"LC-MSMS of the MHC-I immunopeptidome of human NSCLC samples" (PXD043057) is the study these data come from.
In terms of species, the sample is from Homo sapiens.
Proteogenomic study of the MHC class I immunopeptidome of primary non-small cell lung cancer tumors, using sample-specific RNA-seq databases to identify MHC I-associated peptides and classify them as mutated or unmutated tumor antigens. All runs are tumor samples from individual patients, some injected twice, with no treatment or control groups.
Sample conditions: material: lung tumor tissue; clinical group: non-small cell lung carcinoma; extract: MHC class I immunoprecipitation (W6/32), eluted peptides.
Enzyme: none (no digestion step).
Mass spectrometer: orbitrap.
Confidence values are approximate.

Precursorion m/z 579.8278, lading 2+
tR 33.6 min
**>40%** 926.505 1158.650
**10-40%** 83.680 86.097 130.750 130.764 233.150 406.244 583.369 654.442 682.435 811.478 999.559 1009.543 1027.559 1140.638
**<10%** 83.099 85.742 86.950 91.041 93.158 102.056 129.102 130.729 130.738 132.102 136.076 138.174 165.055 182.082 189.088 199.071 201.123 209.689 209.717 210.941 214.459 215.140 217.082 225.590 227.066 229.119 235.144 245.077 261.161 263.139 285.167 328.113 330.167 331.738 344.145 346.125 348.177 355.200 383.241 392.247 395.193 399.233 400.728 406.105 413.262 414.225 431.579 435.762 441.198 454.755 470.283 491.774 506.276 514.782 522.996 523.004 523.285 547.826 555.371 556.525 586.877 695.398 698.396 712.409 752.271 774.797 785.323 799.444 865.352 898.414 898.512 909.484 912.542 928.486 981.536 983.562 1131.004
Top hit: RQKGLVEDTL
Certainty: 99%
Could also be: -
PTMs: none; Formula: C49H87N15O17; Monoisotopic mass: 1157.6404 Da; Error: +0.5 ppm; Explained intensity: 67%; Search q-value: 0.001; Protein: Plectin (PLEC, Q15149); Location: 2045-2054; Residues the ladder does not order: R1-Q2
Interpreted peaks:
m/z 926.505: b8
m/z 1158.650: p
m/z 654.442: a6
m/z 682.435: b6
m/z 811.478: b7
m/z 86.097: imm. L/I
m/z 233.150: y2
m/z 1027.559: b9
m/z 1009.543: b9-H2O
m/z 999.559: a9
m/z 583.369: b5
m/z 406.244: b7(2+)
m/z 217.082: internal DT
m/z 132.102: y1
m/z 189.088: internal DT-CO
m/z 215.140: y2-H2O
m/z 102.056: imm. E
m/z 413.262: b3
m/z 229.119: internal VE
m/z 346.125: internal EDT
m/z 227.066: internal ED-H2O
m/z 909.484: b8-NH3
m/z 555.371: a5
m/z 201.123: internal VE-CO
m/z 344.145: internal VED
m/z 199.071: internal DT-H2O
m/z 328.113: internal EDT-H2O
m/z 245.077: internal ED
m/z 898.512: a8
m/z 285.167: b2
m/z 454.755: b8-H2O(2+)
m/z 348.177: y3
m/z 470.283: b4
m/z 330.167: y3-H2O